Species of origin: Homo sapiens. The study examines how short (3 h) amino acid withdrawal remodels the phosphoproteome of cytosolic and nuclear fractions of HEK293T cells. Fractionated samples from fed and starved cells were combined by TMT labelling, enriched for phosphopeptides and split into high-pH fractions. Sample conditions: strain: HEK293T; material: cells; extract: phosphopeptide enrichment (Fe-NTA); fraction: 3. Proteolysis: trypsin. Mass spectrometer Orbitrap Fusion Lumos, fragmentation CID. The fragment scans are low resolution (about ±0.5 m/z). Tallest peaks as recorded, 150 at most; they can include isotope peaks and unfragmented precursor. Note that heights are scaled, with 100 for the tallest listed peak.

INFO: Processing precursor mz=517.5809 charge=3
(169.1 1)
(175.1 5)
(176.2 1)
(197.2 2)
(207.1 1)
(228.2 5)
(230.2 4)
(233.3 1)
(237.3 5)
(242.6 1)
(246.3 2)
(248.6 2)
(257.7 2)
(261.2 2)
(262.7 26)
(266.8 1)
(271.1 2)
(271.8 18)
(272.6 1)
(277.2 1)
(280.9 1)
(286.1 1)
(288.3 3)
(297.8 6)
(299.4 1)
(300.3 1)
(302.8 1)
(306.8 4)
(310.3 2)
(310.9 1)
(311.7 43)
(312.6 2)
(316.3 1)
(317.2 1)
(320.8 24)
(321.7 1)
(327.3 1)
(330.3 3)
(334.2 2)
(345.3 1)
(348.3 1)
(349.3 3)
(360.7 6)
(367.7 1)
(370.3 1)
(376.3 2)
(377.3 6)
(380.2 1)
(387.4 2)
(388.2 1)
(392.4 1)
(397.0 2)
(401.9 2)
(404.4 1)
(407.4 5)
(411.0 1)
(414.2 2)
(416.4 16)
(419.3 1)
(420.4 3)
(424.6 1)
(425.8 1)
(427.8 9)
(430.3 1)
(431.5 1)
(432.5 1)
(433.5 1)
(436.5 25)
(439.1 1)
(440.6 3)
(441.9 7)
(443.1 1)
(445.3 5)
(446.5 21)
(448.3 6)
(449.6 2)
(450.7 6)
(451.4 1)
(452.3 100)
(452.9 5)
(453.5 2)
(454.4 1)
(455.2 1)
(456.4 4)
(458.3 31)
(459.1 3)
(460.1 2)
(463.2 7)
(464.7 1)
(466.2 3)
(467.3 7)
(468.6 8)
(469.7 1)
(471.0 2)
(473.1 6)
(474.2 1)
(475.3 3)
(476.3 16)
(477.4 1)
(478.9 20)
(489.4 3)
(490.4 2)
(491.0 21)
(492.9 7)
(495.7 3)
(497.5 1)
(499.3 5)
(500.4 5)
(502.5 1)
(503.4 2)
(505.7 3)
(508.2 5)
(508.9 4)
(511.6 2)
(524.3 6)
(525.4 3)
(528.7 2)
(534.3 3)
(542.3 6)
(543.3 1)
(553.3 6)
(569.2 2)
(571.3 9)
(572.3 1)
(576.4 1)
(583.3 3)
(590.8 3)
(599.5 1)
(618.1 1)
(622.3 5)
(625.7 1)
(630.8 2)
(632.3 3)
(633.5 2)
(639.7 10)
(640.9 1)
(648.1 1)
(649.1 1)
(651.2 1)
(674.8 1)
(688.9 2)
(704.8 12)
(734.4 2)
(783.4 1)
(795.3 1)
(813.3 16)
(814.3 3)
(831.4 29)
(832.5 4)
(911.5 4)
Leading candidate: (+229.16)-S(+79.97)RS(+79.97)PYSPVLR
Estimated probability: 90%
Also possible: (+229.16)-SRS(+79.97)PYS(+79.97)PVLR (5%)
Mods: a TMT 6/10/11-plex tag on the N-terminus, phosphorylation on S1 and phosphorylation on S3; Chemical formula: C59[13C]4H106N17[15N]O23P2; Calculated mass: 1549.7258 Da; Explained intensity: 20%; Bond coverage: 4 of 9; From protein: Cyclin-dependent kinase 13 (CDK13, Q14004); Protein positions: 395-404; Measured neutral mass: 1549.721 Da
Marked peaks, assuming the first: 175.1: y1 +R, 571.3: y5, 831.4: y7 +PY, 416.4: y7²⁺, 553.3: b2 +(+229.16)-S(+79.97)R, 228.2: b2-H3PO4²⁺, 622.3: b3-H3PO4, 311.7: b3-H3PO4²⁺, 639.7: b9-H3PO4²⁺, 491.0: b5²⁺ or y8-H2O²⁺, 572.3: y5 M+1, 832.5: y7 M+1